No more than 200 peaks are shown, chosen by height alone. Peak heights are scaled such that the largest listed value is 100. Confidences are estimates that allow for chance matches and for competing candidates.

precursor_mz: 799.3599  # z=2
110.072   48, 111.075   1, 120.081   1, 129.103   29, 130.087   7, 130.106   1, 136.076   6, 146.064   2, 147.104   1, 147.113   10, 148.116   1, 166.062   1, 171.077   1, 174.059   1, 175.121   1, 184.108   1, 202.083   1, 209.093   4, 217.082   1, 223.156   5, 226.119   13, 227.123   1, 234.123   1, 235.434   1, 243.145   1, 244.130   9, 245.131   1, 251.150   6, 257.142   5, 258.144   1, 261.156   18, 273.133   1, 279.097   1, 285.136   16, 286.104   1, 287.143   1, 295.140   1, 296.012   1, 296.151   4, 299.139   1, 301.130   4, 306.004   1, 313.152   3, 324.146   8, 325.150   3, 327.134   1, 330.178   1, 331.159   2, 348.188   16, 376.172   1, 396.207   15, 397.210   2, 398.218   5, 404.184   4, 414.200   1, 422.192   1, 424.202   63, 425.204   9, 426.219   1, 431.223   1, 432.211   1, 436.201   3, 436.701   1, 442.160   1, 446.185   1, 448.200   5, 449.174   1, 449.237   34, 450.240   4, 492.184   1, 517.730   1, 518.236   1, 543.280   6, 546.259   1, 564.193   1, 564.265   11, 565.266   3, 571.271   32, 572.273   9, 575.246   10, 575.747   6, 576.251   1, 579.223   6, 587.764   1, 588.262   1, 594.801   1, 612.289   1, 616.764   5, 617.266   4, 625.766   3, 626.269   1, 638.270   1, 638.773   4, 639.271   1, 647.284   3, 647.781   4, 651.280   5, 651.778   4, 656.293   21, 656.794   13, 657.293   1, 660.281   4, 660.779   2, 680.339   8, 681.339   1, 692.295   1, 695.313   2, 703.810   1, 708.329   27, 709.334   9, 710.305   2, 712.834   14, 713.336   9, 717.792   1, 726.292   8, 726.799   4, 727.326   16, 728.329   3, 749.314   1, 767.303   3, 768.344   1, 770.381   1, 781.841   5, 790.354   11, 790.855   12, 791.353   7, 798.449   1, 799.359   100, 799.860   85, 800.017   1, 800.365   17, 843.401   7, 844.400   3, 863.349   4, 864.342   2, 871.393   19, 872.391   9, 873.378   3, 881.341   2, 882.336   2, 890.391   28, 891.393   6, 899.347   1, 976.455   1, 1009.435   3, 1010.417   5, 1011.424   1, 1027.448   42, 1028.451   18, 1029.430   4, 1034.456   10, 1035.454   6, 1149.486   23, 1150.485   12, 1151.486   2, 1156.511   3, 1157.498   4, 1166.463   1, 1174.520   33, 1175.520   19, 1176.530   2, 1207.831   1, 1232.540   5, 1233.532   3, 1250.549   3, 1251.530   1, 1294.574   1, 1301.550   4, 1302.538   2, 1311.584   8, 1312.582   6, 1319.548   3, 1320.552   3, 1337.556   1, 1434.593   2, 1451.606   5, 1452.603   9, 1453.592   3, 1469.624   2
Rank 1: [+42.0106]-MLHFHYYDTSNK 99%
Mods: acetylation on the N-terminus
Elemental formula: C73H100N18O21S
Theoretical neutral mass: 1596.7031 Da
Mass error: +1.3 ppm
Share of listed intensity explained: 88%
Neutral mass: 1596.705 Da
Ion assignments:
* 147.11 = y1 +K
* 261.16 = y2 +N
* 348.19 = y3 +S
* 449.24 = y4 +T
* 564.27 = y5 +D
* 727.33 = y6 +Y
* 890.39 = y7 +Y
* 1027.45 = y8 +H
* 1174.52 = y9 +F
* 587.76 = y9++
* 1311.58 = y10 +H
* 656.29 = y10++
* 712.83 = y11++ +L
* 174.06 = b1 +[+42.0106]-M
* 287.14 = b2 +L
* 424.20 = b3 +H
* 571.27 = b4 +F
* 708.33 = b5 +H
* 871.39 = b6 +Y
* 436.20 = b6++
* 1034.46 = b7 +Y
* 517.73 = b7++
* 1149.49 = b8 +D
* 575.25 = b8++
* 625.77 = b9++ +T
* 1337.56 = b10 +S
* 1451.61 = b11 +N
* 129.10 = y1-H2O
* 130.09 = y1-NH3
* 243.15 = y2-H2O
* 244.13 = y2-NH3
* 330.18 = y3-H2O
* 331.16 = y3-NH3
* 431.22 = y4-H2O
* 432.21 = y4-NH3
* 710.31 = y6-NH3
* 1009.44 = y8-H2O
* 1010.42 = y8-NH3
* 1156.51 = y9-H2O
* 1157.50 = y9-NH3
* 647.28 = y10-H2O++
* 647.78 = y10-NH3++
* 616.76 = b9-H2O++
* 1319.55 = b10-H2O
* 660.28 = b10-H2O++
* 1434.59 = b11-NH3
* 717.79 = b11-NH3++
* 146.06 = a1
* 396.21 = a3
* 680.34 = a5
* 843.40 = a6
* 790.35 = precursor-H2O++
* 799.36 = precursor++
* 202.08 = SN internal
* 217.08 = DT internal
* 223.16 = LH-CO internal
* 251.15 = LH internal
* 257.14 = HF-CO internal
* 273.13 = HY-CO internal
* 279.10 = YD internal
* 285.14 = HF internal
* 299.14 = YY-CO internal
* 301.13 = HY internal
* 327.13 = YY internal
* 398.22 = LHF internal
* 422.19 = HFH internal
* 442.16 = YYD internal
* 448.20 = FHY internal
* 579.22 = HYYD internal
* 110.07 = H immonium
* 120.08 = F immonium
* 136.08 = Y immonium
* 111.08 = H immonium 13C
* 130.11 = y1-H2O 13C
* 148.12 = y1 13C
* 245.13 = y2-NH3 13C
* 258.14 = HF-CO internal 13C
* 397.21 = a3 13C
* 425.20 = b3 13C
* 436.70 = b6++ 13C
* 450.24 = y4 13C
* 518.24 = b7++ 13C
* 565.27 = y5 13C
* 572.27 = b4 13C
* 575.75 = b8++ 13C
* 576.25 = b8++ 13C2
* 588.26 = y9++ 13C
* 617.27 = b9-H2O++ 13C
* 626.27 = b9++ 13C
* 656.79 = y10++ 13C
* 657.29 = y10++ 13C2
* 660.78 = b10-H2O++ 13C
* 681.34 = a5 13C
* 709.33 = b5 13C
* 713.34 = y11++ 13C
* 728.33 = y6 13C
* 790.86 = precursor-H2O++ 13C
* 791.35 = precursor-H2O++ 13C2
* 799.86 = precursor++ 13C
* 800.37 = precursor++ 13C2
* 844.40 = a6 13C
* 872.39 = b6 13C
* 891.39 = y7 13C
* 1011.42 = y8-NH3 13C
* 1028.45 = y8 13C
* 1035.45 = b7 13C
* 1150.49 = b8 13C
* 1151.49 = b8 13C2
* 1175.52 = y9 13C
* 1176.53 = y9 13C2
* 1312.58 = y10 13C
* 1320.55 = b10-H2O 13C
* 1452.60 = b11 13C

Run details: The sample was sourced from Homo sapiens. Note that fragmentation was by HCD.